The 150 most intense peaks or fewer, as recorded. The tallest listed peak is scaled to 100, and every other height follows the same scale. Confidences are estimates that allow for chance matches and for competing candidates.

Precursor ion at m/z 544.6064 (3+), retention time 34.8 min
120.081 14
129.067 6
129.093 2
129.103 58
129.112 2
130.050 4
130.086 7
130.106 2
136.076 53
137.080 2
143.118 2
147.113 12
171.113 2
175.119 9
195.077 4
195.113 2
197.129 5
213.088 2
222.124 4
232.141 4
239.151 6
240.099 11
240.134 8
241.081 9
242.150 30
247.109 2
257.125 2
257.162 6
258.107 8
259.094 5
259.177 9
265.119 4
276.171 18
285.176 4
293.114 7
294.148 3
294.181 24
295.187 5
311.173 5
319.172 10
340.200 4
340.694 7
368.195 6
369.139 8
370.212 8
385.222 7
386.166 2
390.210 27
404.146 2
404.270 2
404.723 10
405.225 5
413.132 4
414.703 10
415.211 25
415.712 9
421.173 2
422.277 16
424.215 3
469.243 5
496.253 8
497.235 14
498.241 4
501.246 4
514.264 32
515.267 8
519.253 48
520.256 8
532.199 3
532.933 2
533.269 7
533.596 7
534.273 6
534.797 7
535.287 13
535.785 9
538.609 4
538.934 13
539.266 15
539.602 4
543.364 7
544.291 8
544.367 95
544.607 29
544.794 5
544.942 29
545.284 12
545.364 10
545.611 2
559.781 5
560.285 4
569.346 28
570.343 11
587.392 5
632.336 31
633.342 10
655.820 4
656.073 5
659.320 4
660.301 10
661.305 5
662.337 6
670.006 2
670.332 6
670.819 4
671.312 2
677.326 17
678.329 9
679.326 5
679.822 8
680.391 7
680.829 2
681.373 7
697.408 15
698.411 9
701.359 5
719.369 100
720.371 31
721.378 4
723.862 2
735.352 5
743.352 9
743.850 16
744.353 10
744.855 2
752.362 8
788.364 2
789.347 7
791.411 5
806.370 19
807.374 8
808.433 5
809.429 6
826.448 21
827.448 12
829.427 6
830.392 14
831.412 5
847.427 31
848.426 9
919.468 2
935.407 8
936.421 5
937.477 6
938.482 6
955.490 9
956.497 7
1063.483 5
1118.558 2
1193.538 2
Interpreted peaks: 147.113 [y1+ +K] | 294.181 [y2+ +F] | 422.277 [y3+ +K] | 569.346 [y4+ +F] | 285.176 [y4++] | 697.408 [y5+ +Q] | 826.448 [y6+ +E] | 955.490 [y7+ +E] | 1118.558 [y8+ +Y] | 559.781 [y8++] | 752.362 [y11++ +QQE] | 257.162 [b2+ +KQ] | 385.222 [b3+ +Q] | 514.264 [b4+ +E] | 677.326 [b5+ +Y] | 806.370 [b6+ +E] | 935.407 [b7+ +E] | 743.352 [b11++] | 129.103 [y1-H2O+] | 130.086 [y1-NH3+] | 276.171 [y2-H2O+] | 404.270 [y3-H2O+] | 340.694 [y5-NH3++] | 808.433 [y6-H2O+] | 809.429 [y6-NH3+] | 404.723 [y6-H2O++] | 937.477 [y7-H2O+] | 469.243 [y7-H2O++] | 679.822 [y10-NH3++] | 743.850 [y11-NH3++] | 239.151 [b2-H2O+] | 240.134 [b2-NH3+] | 120.081 [b2-H2O++] | 368.195 [b3-NH3+] | 496.253 [b4-H2O+] | 497.235 [b4-NH3+] | 659.320 [b5-H2O+] | 660.301 [b5-NH3+] | 788.364 [b6-H2O+] | 789.347 [b6-NH3+] | 538.609 [precursor-H2O+++] | 538.934 [precursor-NH3+++] | 544.607 [precursor+++] | 240.099 [int. QE-H2O] | 241.081 [int. EE-H2O] | 257.125 [int. QQ] | 258.107 [int. QE] | 259.094 [int. EE] | 265.119 [int. EY-CO] | 293.114 [int. EY] | 386.166 [int. QQE] | 421.173 [int. QEY] | 533.269 [int. EQFK] | 136.076 [imm(Y)] | 137.080 [imm(Y) isotope] | 295.187 [y2+ isotope] | 405.225 [y6-H2O++ isotope] | 498.241 [b4-NH3+ isotope] | 515.267 [b4+ isotope] | 539.266 [precursor-NH3+++ isotope] | 539.602 [precursor-NH3+++ 2nd isotope] | 544.942 [precursor+++ isotope] | 560.285 [y8++ isotope] | 661.305 [b5-NH3+ isotope] | 678.329 [b5+ isotope] | 698.411 [y5+ isotope] | 744.353 [y11-NH3++ isotope] | 744.855 [y11-NH3++ 2nd isotope] | 807.374 [b6+ isotope] | 827.448 [y6+ isotope] | 938.482 [y7-H2O+ isotope] | 956.497 [y7+ isotope]
Proposed peptides:
* KQQEYEEQFKFK, 99%
Precursor error: -1.1 ppm
Bond coverage: 11 of 11
Source protein: PSME3-interacting protein (PSME3IP1, Q9GZU8)
Residues: 65-76
Protein's organism: Homo sapiens

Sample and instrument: Species sampled: Homo sapiens. The digest was prepared with trypsin. The fragments were produced by HCD.